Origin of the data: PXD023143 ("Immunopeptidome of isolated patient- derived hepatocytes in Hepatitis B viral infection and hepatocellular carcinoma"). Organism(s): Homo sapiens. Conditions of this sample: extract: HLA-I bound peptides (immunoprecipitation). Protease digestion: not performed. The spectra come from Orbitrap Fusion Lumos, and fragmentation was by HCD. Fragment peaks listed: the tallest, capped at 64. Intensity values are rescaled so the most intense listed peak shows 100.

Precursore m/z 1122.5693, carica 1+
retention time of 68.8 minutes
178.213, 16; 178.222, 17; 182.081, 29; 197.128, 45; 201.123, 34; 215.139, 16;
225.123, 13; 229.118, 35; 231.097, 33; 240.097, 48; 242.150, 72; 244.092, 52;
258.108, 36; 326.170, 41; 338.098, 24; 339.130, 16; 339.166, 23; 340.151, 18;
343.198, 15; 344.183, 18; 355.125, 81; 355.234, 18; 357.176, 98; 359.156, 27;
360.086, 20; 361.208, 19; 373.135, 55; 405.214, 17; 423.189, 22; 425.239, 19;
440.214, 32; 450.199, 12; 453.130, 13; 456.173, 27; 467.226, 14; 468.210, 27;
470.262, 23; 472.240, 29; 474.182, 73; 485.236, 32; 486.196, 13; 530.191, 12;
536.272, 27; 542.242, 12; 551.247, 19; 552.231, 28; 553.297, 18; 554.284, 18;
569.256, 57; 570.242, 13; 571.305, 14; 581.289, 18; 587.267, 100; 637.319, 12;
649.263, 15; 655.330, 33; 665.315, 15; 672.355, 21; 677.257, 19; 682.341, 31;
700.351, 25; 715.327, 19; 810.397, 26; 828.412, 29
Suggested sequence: LTEQDLQLY
How sure: very high, 99%
Theoretical neutral mass: 1121.5605 Da | Matched intensity: 44% | Bond coverage: 7 of 8 | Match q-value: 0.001 | Protein: Tyrosine-protein kinase JAK2 (JAK2, O60674) | Location: 309-317 | Organism: Homo sapiens | Order taken from the database: L1-T2
Fragment ions:
182.081: y1
215.139: b2
344.183: b3
355.125: internal EQD-H2O
355.234: internal LQL
357.176: internal QDL
359.156: internal TEQ
373.135: internal EQD
405.214: y3-H2O
470.262: internal DLQL
472.240: b4
474.182: internal TEQD
485.236: internal QDLQ
569.256: b5-H2O
570.242: b5-NH3
587.267: b5
672.355: a6
682.341: b6-H2O
700.351: b6
810.397: b7-H2O
828.412: b7